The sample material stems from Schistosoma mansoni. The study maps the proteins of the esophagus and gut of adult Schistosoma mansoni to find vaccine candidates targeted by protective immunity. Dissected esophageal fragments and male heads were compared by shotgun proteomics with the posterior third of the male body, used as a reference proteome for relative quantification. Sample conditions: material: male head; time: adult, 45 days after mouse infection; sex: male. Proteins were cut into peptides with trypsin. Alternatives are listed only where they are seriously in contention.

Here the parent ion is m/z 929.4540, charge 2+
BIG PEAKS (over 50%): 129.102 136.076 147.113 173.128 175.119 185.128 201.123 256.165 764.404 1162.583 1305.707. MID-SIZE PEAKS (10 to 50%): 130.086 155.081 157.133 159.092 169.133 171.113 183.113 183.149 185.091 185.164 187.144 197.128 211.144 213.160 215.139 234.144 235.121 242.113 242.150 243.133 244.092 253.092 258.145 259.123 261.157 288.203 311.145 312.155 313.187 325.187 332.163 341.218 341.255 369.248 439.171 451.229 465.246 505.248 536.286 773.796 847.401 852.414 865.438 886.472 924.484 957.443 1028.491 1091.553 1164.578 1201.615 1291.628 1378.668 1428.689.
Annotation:
- y1-H2O, 129.102
- y1-NH3, 130.086
- immonium Y, 136.076
- y1, 147.113
- a2, 173.128
- b2-H2O, 183.113
- b2, 201.123
- y2, 261.157
- b3, 332.163
- y4, 465.246
- y5, 536.286
- y7, 764.404
- y8, 865.438
- y9, 1028.491
Ranking: {"TVMVGDNLYTDIAFGNK": "99%"}
Modifications: none | Calculated mass: 1856.8978 Da | Mass error: -2.4 ppm | Precursor neutral mass: 1856.893 Da